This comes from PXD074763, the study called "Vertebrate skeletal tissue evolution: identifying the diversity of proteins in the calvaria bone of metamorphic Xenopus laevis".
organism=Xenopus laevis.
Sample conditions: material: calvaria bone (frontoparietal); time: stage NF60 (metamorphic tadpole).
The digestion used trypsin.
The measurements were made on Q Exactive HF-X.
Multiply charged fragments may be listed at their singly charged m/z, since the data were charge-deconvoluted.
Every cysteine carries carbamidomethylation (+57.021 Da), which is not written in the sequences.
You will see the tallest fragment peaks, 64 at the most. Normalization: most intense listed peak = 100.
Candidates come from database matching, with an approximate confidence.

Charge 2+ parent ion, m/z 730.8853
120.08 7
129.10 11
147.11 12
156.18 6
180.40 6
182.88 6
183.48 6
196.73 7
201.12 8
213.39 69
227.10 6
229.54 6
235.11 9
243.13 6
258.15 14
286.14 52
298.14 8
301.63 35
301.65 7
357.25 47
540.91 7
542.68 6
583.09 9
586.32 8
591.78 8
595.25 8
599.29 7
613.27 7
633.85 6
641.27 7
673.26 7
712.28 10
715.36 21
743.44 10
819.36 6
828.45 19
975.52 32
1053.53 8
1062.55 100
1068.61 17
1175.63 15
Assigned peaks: 147.11 is y1, 357.25 is y3, 586.32 is y5, 715.36 is y6, 828.45 is y7, 975.52 is y8, 1062.55 is y9, 1175.63 is y10, 286.14 is b3, 129.10 is y1-H2O, 258.15 is a3, 201.12 is internal IS, 235.11 is internal SF, 243.13 is internal LE, 120.08 is imm(F)
Likeliest peptide: GDIISFLENDPLK
Posterior probability: 0.99
PTMs: none | Molecular formula: C66H105N15O22 | Calculated mass: 1459.7559 Da | Precursor mass error: +0.1 ppm | Intensity explained: 56% | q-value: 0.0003 | Taxon: Xenopus laevis | Precursor neutral mass: 1459.756 Da